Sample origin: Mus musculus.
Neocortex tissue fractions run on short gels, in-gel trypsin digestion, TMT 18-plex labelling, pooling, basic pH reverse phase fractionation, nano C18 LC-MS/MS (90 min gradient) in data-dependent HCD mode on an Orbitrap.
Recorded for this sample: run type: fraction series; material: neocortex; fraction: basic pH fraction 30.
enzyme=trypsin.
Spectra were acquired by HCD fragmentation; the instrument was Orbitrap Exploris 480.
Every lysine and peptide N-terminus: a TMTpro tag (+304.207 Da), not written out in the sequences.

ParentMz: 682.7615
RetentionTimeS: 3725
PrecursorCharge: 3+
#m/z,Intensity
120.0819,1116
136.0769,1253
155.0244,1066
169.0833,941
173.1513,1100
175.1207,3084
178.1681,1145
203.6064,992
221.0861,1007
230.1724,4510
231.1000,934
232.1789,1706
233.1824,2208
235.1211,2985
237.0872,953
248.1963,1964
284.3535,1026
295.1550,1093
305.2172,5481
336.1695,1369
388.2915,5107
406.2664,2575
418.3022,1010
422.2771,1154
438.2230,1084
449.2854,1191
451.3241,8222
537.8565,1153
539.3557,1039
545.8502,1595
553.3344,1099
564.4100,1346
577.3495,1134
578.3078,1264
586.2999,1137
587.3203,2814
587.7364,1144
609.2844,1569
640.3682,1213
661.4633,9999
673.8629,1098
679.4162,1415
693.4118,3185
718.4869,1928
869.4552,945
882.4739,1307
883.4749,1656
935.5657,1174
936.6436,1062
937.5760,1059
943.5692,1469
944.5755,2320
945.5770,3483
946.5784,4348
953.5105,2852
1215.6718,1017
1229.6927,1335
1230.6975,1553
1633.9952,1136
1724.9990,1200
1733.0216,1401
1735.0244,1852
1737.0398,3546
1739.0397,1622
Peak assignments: 451.3241 y1+ +K | 564.4100 y2+ +L | 661.4633 y3+ +P | 406.2664 b1+ +T | 553.3344 b2+ +F | 640.3682 b3+ +S | 882.4739 b5+ +NQ | 953.5105 b6+ +A | 693.4118 b7++ +K | 120.0819 immonium F | 305.2172 tag ion
Proposed peptide: TFSNQAKPLK
Confidence in the match: secure, 99%
PTMs: only the fixed ones | Chemical formula: C75[13C]21H159N17[15N]6O24 | Error: +8.4 ppm | From protein: Nuclear pore complex protein Nup214 (Nup214, Q80U93) | Position in protein: 127-136 | Observed mass: 2045.263 Da